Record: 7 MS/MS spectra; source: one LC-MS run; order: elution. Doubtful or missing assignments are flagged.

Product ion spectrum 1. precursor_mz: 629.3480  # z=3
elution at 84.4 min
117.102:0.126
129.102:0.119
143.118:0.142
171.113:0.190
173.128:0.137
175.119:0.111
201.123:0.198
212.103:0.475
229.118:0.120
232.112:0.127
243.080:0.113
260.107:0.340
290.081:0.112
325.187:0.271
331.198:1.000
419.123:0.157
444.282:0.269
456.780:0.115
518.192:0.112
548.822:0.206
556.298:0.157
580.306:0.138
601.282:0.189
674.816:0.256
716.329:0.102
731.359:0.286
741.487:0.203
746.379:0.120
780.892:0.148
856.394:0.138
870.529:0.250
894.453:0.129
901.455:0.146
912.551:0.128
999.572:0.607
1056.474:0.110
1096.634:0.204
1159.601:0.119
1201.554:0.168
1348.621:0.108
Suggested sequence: VAVEYLDPSPEVQK[+56.0262]KK
Assignment confidence: very weak
Lower-ranked matches: VAVEYLDPSPEVQKK[+56.0262]K [very weak]
The doubt is over which residue is modified.
Ions assigned for the first candidate: 912.55 = y7; 456.78 = y7²⁺; 1096.63 = y9; 548.82 = y9²⁺; 171.11 = b2; 129.10 = y1-H2O; 143.12 = a2

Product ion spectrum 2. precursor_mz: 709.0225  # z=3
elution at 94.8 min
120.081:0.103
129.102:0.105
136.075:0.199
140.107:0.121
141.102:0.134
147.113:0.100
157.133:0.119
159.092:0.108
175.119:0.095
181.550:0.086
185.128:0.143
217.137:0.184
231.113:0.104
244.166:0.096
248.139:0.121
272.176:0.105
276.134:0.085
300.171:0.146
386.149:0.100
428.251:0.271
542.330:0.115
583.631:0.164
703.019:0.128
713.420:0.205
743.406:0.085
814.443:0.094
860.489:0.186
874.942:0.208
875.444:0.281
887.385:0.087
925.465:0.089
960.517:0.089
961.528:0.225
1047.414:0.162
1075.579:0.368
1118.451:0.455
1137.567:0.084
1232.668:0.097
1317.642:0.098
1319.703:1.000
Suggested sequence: QFTPC[+57.0215]QLLADHANSPNK[+56.0262]K
Assignment confidence: weak
Ions assigned: 147.11 = y1; 542.33 = y4; 743.41 = y6; 814.44 = y7; 1137.57 = y10; 874.94 = y15²⁺; 583.63 = y15³⁺; 925.47 = y16²⁺; 276.13 = b2; 129.10 = y1-H2O; 428.25 = y3-NH3; 248.14 = a2; 703.02 = prec-H2O³⁺; 386.15 = internal-PC[+57.0215]Q; 120.08 = immonium F; 875.44 = y15²⁺ M+1

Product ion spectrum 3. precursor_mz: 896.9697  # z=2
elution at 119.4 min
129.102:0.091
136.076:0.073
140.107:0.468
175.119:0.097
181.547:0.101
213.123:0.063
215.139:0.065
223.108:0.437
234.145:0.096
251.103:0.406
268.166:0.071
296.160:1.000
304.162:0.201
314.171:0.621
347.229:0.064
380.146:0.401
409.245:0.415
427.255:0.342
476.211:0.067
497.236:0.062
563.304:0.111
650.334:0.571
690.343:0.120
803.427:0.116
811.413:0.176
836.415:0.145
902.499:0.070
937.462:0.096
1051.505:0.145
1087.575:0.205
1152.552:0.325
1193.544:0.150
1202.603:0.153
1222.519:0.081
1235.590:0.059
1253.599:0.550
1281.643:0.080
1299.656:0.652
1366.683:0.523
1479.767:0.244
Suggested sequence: EK[+56.0262]ILTTNTWSSELSK
Assignment confidence: strong
Modified residues: propionylation on K2
Molecular formula: C79H129N19O28
From protein: UDP-glucose 6-dehydrogenase (UGDH, O60701)
Ions assigned: 234.15 = y2; 347.23 = y3; 563.30 = y5; 650.33 = y6; 836.42 = y7; 937.46 = y8; 1051.51 = y9; 1152.55 = y10; 1253.60 = y11; 1366.68 = y12; 1479.77 = y13; 314.17 = b2; 427.26 = b3; 129.10 = y1-H2O; 1235.59 = y11-H2O; 296.16 = b2-H2O; 409.25 = b3-H2O; 1299.66 = b11-H2O; 215.14 = internal-LT

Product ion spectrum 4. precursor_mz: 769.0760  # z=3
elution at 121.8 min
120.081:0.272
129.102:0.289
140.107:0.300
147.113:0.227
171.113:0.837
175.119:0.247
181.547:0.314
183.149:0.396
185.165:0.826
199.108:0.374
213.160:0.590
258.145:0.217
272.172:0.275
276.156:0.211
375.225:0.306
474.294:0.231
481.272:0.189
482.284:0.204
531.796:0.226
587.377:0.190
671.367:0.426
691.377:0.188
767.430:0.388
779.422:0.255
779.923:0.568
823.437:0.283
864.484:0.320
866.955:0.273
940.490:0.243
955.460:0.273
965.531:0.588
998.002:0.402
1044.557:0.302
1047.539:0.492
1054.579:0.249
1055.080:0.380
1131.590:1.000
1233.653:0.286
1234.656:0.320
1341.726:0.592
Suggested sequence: VIVDFSSPNIAK[+56.0262]EMHVGHLR
Assignment confidence: very weak
Ions assigned: 175.12 = y1; 482.28 = y4; 1233.65 = y10; 779.42 = y13²⁺; 213.16 = b2; 185.17 = a2; 120.08 = immonium F; 1234.66 = y10 M+1

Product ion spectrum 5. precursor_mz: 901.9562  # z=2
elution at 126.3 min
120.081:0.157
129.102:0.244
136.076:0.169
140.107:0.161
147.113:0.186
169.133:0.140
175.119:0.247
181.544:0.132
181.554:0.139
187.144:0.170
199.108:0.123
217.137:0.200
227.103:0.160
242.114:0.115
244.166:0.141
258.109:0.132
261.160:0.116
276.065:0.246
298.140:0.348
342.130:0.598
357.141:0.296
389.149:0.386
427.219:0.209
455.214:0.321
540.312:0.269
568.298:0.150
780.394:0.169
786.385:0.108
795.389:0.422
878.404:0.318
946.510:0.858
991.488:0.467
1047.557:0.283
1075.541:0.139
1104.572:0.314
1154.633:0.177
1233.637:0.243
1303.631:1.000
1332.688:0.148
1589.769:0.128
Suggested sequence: IMPEDIIINC[+57.0215]SK[+56.0262]DAK
Assignment confidence: very weak
Ions assigned: 147.11 = y1; 878.40 = y7; 991.49 = y8; 1104.57 = y9; 1332.69 = y11; 129.10 = y1-H2O; 217.14 = a2

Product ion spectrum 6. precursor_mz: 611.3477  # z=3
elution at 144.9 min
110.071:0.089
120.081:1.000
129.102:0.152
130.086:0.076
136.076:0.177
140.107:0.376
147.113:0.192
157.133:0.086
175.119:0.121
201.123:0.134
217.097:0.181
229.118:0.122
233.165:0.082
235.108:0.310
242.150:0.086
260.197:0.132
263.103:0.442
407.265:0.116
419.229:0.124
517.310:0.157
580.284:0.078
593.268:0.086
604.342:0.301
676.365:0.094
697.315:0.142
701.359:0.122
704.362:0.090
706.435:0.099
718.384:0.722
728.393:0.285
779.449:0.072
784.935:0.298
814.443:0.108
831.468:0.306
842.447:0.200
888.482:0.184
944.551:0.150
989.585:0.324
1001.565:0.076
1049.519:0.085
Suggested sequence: LDLQYAK[+56.0262]LLNSSK[+56.0262]AR
Assignment confidence: strong
Modified residues: propionylation on K7 and propionylation on K13
Molecular formula: C82H138N22O25
From protein: Plectin (PLEC, Q15149)
Ions assigned: 175.12 = y1; 517.31 = y4; 604.34 = y5; 718.38 = y6; 831.47 = y7; 944.55 = y8; 229.12 = b2; 704.36 = b6; 888.48 = b7; 1001.57 = b8; 701.36 = y6-NH3; 814.44 = y7-NH3; 784.94 = b13-H2O²⁺; 201.12 = a2; 676.37 = a6; 419.23 = internal-YAK[+56.0262]; 136.08 = immonium Y

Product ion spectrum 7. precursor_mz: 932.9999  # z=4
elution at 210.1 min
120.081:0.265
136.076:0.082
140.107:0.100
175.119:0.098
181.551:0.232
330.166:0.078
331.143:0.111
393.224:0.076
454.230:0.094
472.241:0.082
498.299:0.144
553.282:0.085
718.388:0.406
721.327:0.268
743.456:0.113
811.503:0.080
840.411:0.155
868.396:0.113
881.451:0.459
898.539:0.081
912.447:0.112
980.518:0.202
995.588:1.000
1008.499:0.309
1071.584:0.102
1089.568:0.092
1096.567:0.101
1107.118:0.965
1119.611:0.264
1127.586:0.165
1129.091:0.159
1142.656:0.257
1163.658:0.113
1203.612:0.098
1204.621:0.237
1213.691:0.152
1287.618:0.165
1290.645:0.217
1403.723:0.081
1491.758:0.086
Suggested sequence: ILDPNTGEPAPVLSSPPPADVSTFLAFPSPEK[+56.0262]LLR
Assignment confidence: weak
Ions assigned: 175.12 = y1; 811.50 = y6; 898.54 = y7; 995.59 = y8; 498.30 = y8²⁺; 1142.66 = y9; 1213.69 = y10; 1119.61 = y20²⁺; 840.41 = b8; 1008.50 = b10; 1204.62 = b12; 1491.76 = b15; 120.08 = immonium F

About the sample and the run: Species listed for the study: Escherichia coli and Homo sapiens. enzyme=trypsin. The spectra come from Orbitrap Eclipse, and fragmentation was by HCD.